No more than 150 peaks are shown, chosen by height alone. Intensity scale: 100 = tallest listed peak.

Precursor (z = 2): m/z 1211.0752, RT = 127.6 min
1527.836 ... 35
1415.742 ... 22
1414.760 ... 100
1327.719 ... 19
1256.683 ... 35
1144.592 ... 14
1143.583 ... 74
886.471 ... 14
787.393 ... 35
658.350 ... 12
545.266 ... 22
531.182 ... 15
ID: EASNM[Oxidation]TDEISALGSLVELSGPER
Confidence: 90%
Close rivals: none
Modifications: oxidation on M5
Chemical formula: C99H165N27O41S
Error: -0.8 ppm
Protein's organism: Chlamydomonas reinhardtii
Observed mass: 2420.136 Da
Peak identities: 1414.760 -> y14 | 1527.836 -> y15 | 787.393 -> y7 | 1256.683 -> y12 | 545.266 -> y5 | 1327.719 -> y13 | 531.182 -> b5-H2O | 658.350 -> y6

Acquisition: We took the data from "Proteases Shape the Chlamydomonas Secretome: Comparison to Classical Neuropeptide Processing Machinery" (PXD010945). Source species: Chlamydomonas reinhardtii. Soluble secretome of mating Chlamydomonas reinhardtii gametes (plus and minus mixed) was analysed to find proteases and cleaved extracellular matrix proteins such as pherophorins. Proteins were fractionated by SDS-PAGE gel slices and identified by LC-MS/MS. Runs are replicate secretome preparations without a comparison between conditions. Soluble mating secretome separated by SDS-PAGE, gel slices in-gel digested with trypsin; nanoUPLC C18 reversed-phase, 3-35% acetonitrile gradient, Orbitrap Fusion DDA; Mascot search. Conditions of this sample: material: soluble secretome of mating gametes; extract: SDS-PAGE gel slice, tryptic digest. Digest: trypsin. Spectra were acquired on Orbitrap Fusion.